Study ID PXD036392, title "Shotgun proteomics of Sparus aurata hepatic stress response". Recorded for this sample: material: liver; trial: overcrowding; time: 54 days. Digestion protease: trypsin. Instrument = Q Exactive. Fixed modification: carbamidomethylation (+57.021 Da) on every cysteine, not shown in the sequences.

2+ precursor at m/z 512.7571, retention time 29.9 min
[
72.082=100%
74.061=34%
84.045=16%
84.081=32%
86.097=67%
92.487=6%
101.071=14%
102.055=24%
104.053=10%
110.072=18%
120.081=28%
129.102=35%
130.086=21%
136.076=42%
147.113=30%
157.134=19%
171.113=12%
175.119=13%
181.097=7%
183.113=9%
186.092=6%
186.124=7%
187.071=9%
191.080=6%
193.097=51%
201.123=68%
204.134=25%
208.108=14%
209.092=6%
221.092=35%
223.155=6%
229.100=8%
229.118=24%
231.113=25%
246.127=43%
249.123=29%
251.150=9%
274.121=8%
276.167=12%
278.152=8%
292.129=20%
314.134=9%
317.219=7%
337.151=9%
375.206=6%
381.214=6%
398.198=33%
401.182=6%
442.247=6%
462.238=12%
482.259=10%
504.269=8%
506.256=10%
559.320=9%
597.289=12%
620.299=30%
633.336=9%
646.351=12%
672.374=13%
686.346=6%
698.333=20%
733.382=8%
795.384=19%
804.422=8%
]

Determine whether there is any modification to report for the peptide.
None.

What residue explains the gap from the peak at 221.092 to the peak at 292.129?
The match is alanine (A): gap 71.037, residue mass 71.037.

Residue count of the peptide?
Residues: 9.

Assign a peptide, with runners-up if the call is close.
  GYALNTETR [0.99]

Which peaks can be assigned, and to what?
* 74.061 = T immonium
* 84.045 = E-H2O immonium
* 86.097 = L/I immonium
* 102.055 = E immonium
* 136.076 = Y immonium
* 175.119 = y1
* 193.097 = a2
* 221.092 = b2
* 274.121 = b3-H2O
* 276.167 = y2
* 292.129 = b3
* 462.238 = internal YALN
* 506.256 = y4
* 620.299 = b6
* 733.382 = y6
* 804.422 = y7

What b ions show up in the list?
b2, b3 and b6.

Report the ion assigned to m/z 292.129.
m/z 292.129 is identified as b3, representing the first 3 residues (GYA), charge 1+.